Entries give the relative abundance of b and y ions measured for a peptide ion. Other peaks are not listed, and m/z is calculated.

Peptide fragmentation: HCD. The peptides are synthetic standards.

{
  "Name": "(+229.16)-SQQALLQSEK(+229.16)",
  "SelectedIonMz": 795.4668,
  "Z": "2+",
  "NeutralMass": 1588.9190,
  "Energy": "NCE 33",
  "ions": {"376.276": [999, "y1+"], "757.441": [939, "b5+"], "592.350": [809, "y3+"], "644.357": [799, "b4+"], "573.319": [679, "b3+"], "720.409": [659, "y4+"], "833.493": [599, "y5+"], "317.202": [569, "b1+"], "445.261": [529, "b2+"], "870.525": [529, "b6+"], "946.577": [320, "y6+"], "505.318": [310, "y2+"], "998.583": [310, "b7+"], "1017.614": [250, "y7+"], "1145.673": [130, "y8+"], "1214.658": [120, "b9+"], "1085.615": [80, "b8+"], "1273.731": [60, "y9+"]}
}

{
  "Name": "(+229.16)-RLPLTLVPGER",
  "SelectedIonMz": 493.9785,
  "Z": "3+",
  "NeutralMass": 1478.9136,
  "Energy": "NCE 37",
  "ions": {"458.236": [999, "y4+"], "175.119": [420, "y1+"], "462.316": [420, "b6++"], "511.850": [330, "b7++"], "405.774": [250, "b5++"], "557.304": [200, "y5+"], "229.622": [180, "y4++"], "771.436": [180, "y7+"], "670.388": [170, "y6+"], "923.624": [150, "b6+"], "193.639": [130, "b1++"], "588.887": [100, "b9++"], "810.540": [90, "b5+"], "653.408": [80, "b10++"], "361.183": [70, "y3+"], "981.573": [70, "y9+"], "1022.692": [70, "b7+"], "355.250": [50, "b4++"], "386.271": [50, "b1+"], "298.708": [40, "b3++"], "250.181": [30, "b2++"], "884.520": [30, "y8+"], "304.162": [20, "y2+"], "560.376": [20, "b8++"], "709.492": [20, "b4+"], "1094.657": [20, "y10+"], "499.355": [10, "b2+"]}
}

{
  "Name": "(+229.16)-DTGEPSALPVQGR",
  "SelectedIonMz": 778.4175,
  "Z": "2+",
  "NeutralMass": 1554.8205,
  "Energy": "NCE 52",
  "ions": {"632.309": [999, "b4+"], "345.197": [839, "b1+"], "175.119": [569, "y1+"], "503.266": [410, "b3+"], "446.245": [290, "b2+"], "556.320": [240, "y5+"], "816.394": [240, "b6+"], "232.140": [190, "y2+"], "887.431": [110, "b7+"], "360.199": [100, "y3+"], "729.362": [90, "b5+"], "924.526": [60, "y9+"], "606.323": [30, "y12++"], "669.404": [30, "y6+"], "740.441": [30, "y7+"]}
}

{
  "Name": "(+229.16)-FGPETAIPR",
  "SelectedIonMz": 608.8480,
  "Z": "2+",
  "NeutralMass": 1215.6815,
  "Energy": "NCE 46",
  "ions": {"272.172": [999, "y2+"], "434.260": [887, "b2+"], "660.355": [856, "b4+"], "761.403": [795, "b5+"], "175.119": [734, "y1+"], "377.239": [581, "b1+"], "557.341": [367, "y5+"], "832.440": [326, "b6+"], "840.457": [204, "y8+"], "456.293": [173, "y4+"], "385.256": [122, "y3+"], "783.436": [112, "y7+"], "686.383": [41, "y6+"], "945.524": [20, "b7+"]}
}

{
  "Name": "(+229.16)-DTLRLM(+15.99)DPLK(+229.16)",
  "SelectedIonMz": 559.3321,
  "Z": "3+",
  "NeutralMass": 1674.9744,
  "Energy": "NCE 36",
  "ions": {"559.329": [999, "b3+"], "586.413": [861, "y3+"], "545.792": [362, "b7++"], "376.276": [225, "y1+"], "358.219": [100, "b4++"], "293.710": [75, "y3++"], "345.197": [75, "b1+"], "489.360": [62, "y2+"], "446.245": [50, "b2+"], "701.440": [37, "y4+"], "666.400": [25, "y9++"]}
}

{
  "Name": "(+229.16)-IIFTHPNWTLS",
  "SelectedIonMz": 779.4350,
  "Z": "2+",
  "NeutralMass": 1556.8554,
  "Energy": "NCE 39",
  "ions": {"704.454": [999, "b4+"], "526.808": [649, "b7++"], "603.407": [529, "b3+"], "841.513": [519, "b5+"], "110.071": [500, "imm H"], "456.338": [470, "b2+"], "343.254": [460, "b1+"], "421.260": [310, "b5++"], "619.848": [120, "b8++"], "670.372": [40, "b9++"], "717.357": [40, "y6+"], "219.134": [30, "y2+"], "469.787": [30, "b6++"], "320.182": [10, "y3+"], "506.261": [10, "y4+"], "726.914": [10, "b10++"], "1052.609": [10, "b7+"]}
}

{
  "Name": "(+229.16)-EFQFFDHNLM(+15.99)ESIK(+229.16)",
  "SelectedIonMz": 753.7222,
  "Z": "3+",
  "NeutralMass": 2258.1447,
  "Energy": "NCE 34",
  "ions": {"647.806": [999, "b8++"], "1043.504": [659, "b6+"], "590.785": [480, "b7++"], "376.276": [440, "y1+"], "704.348": [390, "b9++"], "576.392": [380, "y3+"], "705.434": [370, "y4+"], "634.340": [270, "b3+"], "852.470": [230, "y5+"], "781.408": [210, "b4+"], "489.360": [180, "y2+"], "965.554": [160, "y6+"], "928.477": [140, "b5+"], "777.866": [120, "b10++"], "608.831": [100, "y8++"], "359.213": [90, "b1+"], "1079.597": [80, "y7+"], "506.281": [70, "b2+"], "1180.562": [60, "b7+"], "842.387": [50, "b11++"], "666.345": [30, "y9++"]}
}

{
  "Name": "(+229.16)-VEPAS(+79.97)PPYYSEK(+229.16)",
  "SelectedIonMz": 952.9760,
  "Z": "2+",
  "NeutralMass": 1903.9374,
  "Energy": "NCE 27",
  "ions": {"1112.583": [999, "y7+"], "458.281": [729, "b2+"], "329.239": [220, "b1+"], "376.276": [130, "y1+"], "592.350": [90, "y3+"], "626.371": [70, "b4+"], "1447.671": [60, "y10+"], "724.339": [50, "y10++"], "755.414": [50, "y4+"], "505.318": [40, "y2+"], "1015.530": [40, "y6+"], "556.795": [30, "y7++"], "788.860": [30, "y11++"], "793.369": [30, "b5+"], "918.477": [30, "y5+"], "555.334": [20, "b3+"], "1279.581": [10, "y8+"]}
}

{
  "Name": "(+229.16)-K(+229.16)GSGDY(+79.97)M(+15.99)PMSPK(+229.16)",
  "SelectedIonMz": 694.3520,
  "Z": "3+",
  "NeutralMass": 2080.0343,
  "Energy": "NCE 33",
  "ions": {"452.269": [999, "b5++"], "473.328": [869, "y2+"], "647.301": [689, "b7++"], "560.361": [529, "y3+"], "573.783": [509, "b6++"], "788.454": [470, "y5+"], "376.276": [200, "y1+"], "366.244": [130, "b3++"], "691.401": [120, "y4+"], "761.348": [90, "b9++"], "322.728": [80, "b2++"], "294.218": [70, "b1++"], "695.828": [70, "b8++"], "587.428": [50, "b1+"], "903.530": [50, "b5+"], "237.168": [40, "y2++"], "804.864": [40, "b10++"], "468.248": [30, "y6++"], "1146.560": [30, "b6+"], "1178.519": [20, "y7+"], "1293.595": [20, "b7+"], "280.684": [10, "y3++"], "644.450": [10, "b2+"], "731.482": [10, "b3+"], "935.489": [10, "y6+"]}
}

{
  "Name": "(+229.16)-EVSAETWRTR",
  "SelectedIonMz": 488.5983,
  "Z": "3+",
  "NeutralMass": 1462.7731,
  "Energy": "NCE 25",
  "ions": {"360.201": [999, "y5++"], "745.393": [579, "b5+"], "616.350": [290, "b4+"], "175.119": [220, "y1+"], "645.338": [190, "b9++"], "545.313": [170, "b3+"], "553.291": [150, "y9++"], "594.814": [130, "b8++"], "359.213": [120, "b1+"], "458.281": [110, "b2+"], "276.167": [90, "y2+"], "309.677": [50, "y4++"], "503.757": [40, "y8++"], "424.722": [30, "y6++"], "432.268": [30, "y3+"], "460.241": [30, "y7++"], "719.395": [30, "y5+"], "216.638": [20, "y3++"]}
}

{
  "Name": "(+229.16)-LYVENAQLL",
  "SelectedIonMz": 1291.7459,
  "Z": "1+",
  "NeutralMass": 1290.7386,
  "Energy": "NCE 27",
  "ions": {"1047.567": [999, "b7+"], "1160.651": [869, "b8+"], "919.509": [689, "b6+"], "734.429": [549, "b4+"], "848.472": [480, "b5+"], "605.386": [460, "b3+"], "506.318": [350, "b2+"], "343.254": [200, "b1+"], "949.499": [30, "y8+"], "373.245": [10, "y3+"], "786.436": [10, "y7+"]}
}

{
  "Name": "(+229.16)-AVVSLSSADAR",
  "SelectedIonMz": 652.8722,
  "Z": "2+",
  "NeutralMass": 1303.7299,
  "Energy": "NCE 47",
  "ions": {"246.156": [999, "y2+"], "301.207": [400, "b1+"], "175.119": [310, "y1+"], "400.276": [230, "b2+"], "499.344": [110, "b3+"], "586.376": [110, "b4+"], "361.183": [20, "y3+"], "699.460": [20, "b5+"], "606.284": [10, "y6+"], "786.492": [10, "b6+"], "806.400": [10, "y8+"], "905.469": [10, "y9+"]}
}